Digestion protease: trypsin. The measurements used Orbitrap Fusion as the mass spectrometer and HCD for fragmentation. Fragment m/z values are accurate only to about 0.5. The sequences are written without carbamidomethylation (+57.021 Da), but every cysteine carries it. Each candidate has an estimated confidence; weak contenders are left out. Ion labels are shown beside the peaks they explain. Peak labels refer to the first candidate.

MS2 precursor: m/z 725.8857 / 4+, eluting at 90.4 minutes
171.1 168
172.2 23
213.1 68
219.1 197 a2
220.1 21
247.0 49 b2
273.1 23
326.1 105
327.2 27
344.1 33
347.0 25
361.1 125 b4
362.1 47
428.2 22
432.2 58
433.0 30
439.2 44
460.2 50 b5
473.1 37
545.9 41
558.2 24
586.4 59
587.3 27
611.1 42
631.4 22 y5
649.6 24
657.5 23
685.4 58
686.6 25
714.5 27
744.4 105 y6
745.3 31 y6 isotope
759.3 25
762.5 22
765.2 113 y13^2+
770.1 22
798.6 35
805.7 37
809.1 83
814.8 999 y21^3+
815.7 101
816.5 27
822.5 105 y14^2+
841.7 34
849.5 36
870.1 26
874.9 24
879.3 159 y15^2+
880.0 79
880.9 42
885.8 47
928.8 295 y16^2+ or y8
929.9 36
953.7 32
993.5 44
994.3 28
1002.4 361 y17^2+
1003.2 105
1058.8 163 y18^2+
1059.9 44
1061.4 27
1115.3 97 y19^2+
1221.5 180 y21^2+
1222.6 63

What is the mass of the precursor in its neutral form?
2899.514 Da; that is (m/z − 1.00728) times 4.

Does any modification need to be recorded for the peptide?
No, nothing to report.

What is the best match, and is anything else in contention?
DMGGVPDLLFVIDTNKEQLAIKEAQR [99%]

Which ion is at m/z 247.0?
The ion observed at m/z 247.0 is b2. It represents the first 2 residues (DM), charge 1+.

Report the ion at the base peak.
m/z 814.8 is identified as y21^3+, representing the last 21 residues (PDLLFVIDTNKEQLAIKEAQR), charge 3+.